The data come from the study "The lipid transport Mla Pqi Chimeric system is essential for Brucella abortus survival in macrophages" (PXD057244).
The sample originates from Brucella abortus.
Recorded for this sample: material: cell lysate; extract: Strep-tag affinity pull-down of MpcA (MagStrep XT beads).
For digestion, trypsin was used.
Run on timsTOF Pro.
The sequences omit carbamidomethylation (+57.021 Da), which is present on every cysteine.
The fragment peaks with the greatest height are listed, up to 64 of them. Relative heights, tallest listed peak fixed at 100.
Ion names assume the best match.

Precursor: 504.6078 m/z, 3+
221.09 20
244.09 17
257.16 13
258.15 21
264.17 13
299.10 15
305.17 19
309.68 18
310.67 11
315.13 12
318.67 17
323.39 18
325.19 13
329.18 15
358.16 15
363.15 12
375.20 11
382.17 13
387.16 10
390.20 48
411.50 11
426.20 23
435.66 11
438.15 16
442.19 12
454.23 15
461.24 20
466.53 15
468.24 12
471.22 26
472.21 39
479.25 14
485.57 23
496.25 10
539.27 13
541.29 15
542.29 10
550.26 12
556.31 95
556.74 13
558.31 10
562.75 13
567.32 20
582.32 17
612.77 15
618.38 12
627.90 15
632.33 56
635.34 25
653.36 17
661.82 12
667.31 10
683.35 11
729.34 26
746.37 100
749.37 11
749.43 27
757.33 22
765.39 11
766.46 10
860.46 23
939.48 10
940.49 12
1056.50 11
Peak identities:
  390.20 y3 +DQK
  632.33 y5 +EL
  746.37 y6 +N
  556.31 b5
  653.36 b6 +P
  766.46 b7 +L
  683.35 b12++
  258.15 y2-NH3
  729.34 y6-NH3
  939.48 y8-NH3
  468.24 b4-NH3
  635.34 b6-H2O
  318.67 b6-NH3++
  749.43 b7-NH3
  325.19 PLN internal
  454.23 PLNE internal
  472.21 NELD internal
  567.32 PLNEL internal
Proposed sequence: LKENAPLNELDQK (99%)
Mods: none
Elemental formula: C65H110N18O23
Monoisotopic mass: 1510.7991 Da
Error: +1.6 ppm
Cleavages seen: 6 of 12
Protein: Oxidoreductase, FMN-binding (BruAb2_0331, Q579C2)
Protein positions: 342-354
Taxon: Brucella abortus
Measured neutral mass: 1510.802 Da
Order not fixed by the main ion series: L1-A5, E9-L10, D11-Q12